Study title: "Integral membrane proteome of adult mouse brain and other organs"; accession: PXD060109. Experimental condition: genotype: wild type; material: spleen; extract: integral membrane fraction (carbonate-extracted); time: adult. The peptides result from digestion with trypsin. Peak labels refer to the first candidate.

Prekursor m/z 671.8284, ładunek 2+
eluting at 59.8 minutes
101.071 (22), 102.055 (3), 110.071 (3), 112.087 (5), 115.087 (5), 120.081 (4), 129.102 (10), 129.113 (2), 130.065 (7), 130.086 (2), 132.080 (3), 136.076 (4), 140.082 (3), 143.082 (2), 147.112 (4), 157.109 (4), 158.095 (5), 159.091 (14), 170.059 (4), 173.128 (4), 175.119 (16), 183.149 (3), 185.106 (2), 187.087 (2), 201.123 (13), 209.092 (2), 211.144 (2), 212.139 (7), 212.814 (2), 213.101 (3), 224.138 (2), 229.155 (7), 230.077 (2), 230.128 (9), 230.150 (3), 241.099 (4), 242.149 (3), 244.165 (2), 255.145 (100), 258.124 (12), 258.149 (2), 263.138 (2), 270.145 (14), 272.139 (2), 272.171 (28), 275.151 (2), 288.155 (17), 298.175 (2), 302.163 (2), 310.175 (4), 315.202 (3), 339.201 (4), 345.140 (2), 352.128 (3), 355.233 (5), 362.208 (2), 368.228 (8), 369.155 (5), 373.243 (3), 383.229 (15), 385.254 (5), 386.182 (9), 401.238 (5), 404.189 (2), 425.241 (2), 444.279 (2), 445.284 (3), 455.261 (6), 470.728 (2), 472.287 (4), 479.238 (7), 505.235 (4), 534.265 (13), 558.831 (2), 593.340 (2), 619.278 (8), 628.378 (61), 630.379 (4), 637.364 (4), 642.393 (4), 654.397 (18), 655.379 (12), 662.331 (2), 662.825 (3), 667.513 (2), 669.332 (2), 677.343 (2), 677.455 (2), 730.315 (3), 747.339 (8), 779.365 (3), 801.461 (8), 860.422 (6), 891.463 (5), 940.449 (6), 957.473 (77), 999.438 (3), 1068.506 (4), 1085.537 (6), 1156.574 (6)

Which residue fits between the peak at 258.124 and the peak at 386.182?
Difference 128.058, in line with glutamine (Q) (residue mass 128.059).

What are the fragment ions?
175.119,y1
404.189,y3
505.235,y4
619.278,y5
747.339,y6
860.422,y7
957.473,y8
479.238,y8++
1085.537,y9
1156.574,y10
258.124,b2
386.182,b3
157.109,y1-H2O
158.095,y1-NH3
272.139,y2-NH3
730.315,y6-NH3
940.449,y8-NH3
470.728,y8-NH3++
1068.506,y9-NH3
534.265,y9-H2O++
369.155,b3-NH3
230.128,a2
662.825,precursor-H2O++
339.201,internal QPL
101.071,imm(Q)
112.087,imm(R-NH3)
129.113,imm(R)
159.091,imm(W)

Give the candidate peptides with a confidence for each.
- WAQPLQNTDNR - 99%

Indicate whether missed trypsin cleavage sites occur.
No, none.

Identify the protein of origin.
EH domain-containing protein 4 (Ehd4, Q9EQP2), residues 261 to 271.

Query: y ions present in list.
y1, y3, y4, y5, y6, y7, y8, y9 and y10.